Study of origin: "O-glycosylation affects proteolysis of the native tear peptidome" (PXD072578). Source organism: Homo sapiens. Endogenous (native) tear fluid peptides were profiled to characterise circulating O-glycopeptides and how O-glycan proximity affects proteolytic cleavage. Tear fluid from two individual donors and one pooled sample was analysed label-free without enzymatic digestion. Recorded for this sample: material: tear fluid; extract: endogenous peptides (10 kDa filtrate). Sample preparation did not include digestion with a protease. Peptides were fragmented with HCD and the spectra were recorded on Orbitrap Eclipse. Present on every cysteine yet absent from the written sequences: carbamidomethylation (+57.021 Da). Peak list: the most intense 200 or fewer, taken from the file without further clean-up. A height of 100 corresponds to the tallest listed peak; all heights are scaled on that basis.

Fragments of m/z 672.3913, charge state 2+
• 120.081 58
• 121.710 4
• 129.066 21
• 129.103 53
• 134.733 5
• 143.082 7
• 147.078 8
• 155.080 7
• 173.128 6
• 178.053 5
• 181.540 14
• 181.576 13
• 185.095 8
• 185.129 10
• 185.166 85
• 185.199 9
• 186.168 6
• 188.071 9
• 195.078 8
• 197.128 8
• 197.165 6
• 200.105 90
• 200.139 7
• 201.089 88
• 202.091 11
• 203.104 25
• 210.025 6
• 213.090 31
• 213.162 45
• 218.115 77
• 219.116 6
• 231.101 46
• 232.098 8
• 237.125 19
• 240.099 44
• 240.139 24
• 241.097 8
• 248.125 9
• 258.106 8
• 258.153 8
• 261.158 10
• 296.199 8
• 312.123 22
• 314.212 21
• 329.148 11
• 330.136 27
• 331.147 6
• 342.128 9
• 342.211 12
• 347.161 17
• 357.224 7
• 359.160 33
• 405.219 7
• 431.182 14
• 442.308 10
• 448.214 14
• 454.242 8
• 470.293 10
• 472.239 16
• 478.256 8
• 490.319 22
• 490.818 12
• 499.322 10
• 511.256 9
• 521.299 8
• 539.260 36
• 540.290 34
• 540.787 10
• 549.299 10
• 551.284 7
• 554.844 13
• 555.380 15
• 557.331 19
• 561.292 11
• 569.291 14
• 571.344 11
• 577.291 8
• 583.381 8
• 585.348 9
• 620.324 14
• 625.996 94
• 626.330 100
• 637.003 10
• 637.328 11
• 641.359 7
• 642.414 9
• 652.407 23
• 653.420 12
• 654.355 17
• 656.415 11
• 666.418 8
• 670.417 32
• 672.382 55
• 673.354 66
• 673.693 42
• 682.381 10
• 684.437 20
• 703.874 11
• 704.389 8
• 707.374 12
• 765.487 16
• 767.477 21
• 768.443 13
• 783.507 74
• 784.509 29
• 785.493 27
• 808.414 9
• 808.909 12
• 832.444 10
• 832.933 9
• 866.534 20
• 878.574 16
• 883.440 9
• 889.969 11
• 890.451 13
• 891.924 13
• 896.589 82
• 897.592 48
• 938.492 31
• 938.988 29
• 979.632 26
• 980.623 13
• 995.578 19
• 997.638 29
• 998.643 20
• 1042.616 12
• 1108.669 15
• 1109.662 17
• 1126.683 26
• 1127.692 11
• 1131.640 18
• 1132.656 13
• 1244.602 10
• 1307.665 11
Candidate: IVEKSILLTEQA
Estimated confidence: near certain
Chemical formula: C60H106N14O20
Calculated mass: 1342.7708 Da
Matched intensity: 40%
Cleavages seen: 7 of 11
Organism: Homo sapiens
Neutral mass: 1342.768 Da
Order taken from the database: I1-V2, E3-S5, Q11-A12
Annotation:
| m/z | ion |
|---|---|
| 185.166 | a2 |
| 186.168 | a2+i |
| 200.105 | y2-H2O |
| 201.089 | y2-NH3 |
| 202.091 | y2-NH3+i |
| 213.162 | b2 |
| 218.115 | y2 |
| 219.116 | y2+i |
| 314.212 | a3 |
| 329.148 | y3-H2O |
| 330.136 | y3-NH3 |
| 347.161 | y3 |
| 359.160 | internal-TEQ |
| 431.182 | y4-NH3 |
| 442.308 | internal-KSIL |
| 490.319 | b9-H2O^2 |
| 490.818 | b9-H2O^2+i |
| 499.322 | b9^2 |
| 554.844 | b10-H2O^2 |
| 557.331 | b5 |
| 561.292 | y5 |
| 652.407 | b6-H2O |
| 670.417 | b6 |
| 765.487 | b7-H2O |
| 783.507 | b7 |
| 784.509 | b7+i |
| 878.574 | b8-H2O |
| 896.589 | b8 |
| 897.592 | b8+i |
| 979.632 | b9-H2O |
| 997.638 | b9 |
| 998.643 | b9+i |
| 1108.669 | b10-H2O |
| 1109.662 | b10-NH3 |
| 1126.683 | b10 |
| 1127.692 | b10+i |
| 1131.640 | y10 |